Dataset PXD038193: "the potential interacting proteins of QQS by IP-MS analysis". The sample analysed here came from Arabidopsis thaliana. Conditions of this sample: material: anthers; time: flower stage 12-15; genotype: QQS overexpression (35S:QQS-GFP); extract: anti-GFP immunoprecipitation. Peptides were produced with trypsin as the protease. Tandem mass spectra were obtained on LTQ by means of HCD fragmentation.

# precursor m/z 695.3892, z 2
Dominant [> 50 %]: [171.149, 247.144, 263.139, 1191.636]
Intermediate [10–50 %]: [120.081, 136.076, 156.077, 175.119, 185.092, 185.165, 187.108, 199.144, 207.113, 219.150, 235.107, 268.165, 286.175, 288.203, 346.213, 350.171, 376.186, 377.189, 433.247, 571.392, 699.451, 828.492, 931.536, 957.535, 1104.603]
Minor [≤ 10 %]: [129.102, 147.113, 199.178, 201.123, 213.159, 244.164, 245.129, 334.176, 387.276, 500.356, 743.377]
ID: VVSFEEQALVIR, probability 99%
Formula: C63H104N16O19 | Monoisotopic mass: 1388.7664 Da | Precursor error: -1.8 ppm | Intensity explained: 55%
Labelled peaks: 120.08 (imm(F)); 171.15 (a2); 175.12 (y1); 185.17 (internal LV-CO); 187.11 (internal VS); 199.14 (b2); 207.11 (internal SF-CO); 213.16 (internal LV); 235.11 (internal SF); 268.17 (b3-H2O); 286.18 (b3); 288.20 (y2); 334.18 (internal VSF); 387.28 (y3); 433.25 (b4); 500.36 (y4); 571.39 (y5); 699.45 (y6); 828.49 (y7); 957.54 (y8); 1104.60 (y9); 1191.64 (y10)